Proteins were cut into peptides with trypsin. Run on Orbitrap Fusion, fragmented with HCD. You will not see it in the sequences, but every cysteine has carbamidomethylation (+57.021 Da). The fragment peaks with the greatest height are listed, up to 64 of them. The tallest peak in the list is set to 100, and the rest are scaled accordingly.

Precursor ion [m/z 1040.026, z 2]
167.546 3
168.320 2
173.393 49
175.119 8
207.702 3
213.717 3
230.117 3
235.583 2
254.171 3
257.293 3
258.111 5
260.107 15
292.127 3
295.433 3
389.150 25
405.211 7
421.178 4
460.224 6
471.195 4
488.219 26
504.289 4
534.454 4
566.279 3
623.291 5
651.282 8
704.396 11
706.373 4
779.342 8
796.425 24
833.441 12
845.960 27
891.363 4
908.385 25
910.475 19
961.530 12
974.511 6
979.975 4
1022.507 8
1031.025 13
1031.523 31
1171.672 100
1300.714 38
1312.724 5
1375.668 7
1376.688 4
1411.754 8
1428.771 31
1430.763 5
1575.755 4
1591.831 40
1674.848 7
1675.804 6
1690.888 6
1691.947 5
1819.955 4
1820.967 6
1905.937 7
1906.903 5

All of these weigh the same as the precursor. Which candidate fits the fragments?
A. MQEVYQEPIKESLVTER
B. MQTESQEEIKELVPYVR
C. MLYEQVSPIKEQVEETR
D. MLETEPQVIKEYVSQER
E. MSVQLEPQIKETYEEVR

Option A, MQEVYQEPIKESLVTER.

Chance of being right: 0.99
Annotated peaks:
175.119 → y1
258.111 → int. QE
260.107 → b2
389.150 → b3
405.211 → y3
460.224 → a4
471.195 → b4-NH3
488.219 → b4
623.291 → a5
651.282 → b5
704.396 → y6
706.373 → y12-NH3(2+)
779.342 → b6
796.425 → y13(2+)
833.441 → y7
845.960 → y14(2+)
891.363 → b7-NH3
908.385 → b7
910.475 → y15(2+)
961.530 → y8
974.511 → y16(2+)
1031.025 → prec-H2O(2+)
1031.523 → prec-NH3(2+)
1171.672 → y10
1300.714 → y11
1375.668 → b11
1411.754 → y12-NH3
1428.771 → y12
1591.831 → y13
1674.848 → b14
1690.888 → y14
1819.955 → y15
1820.967 → y15 iso1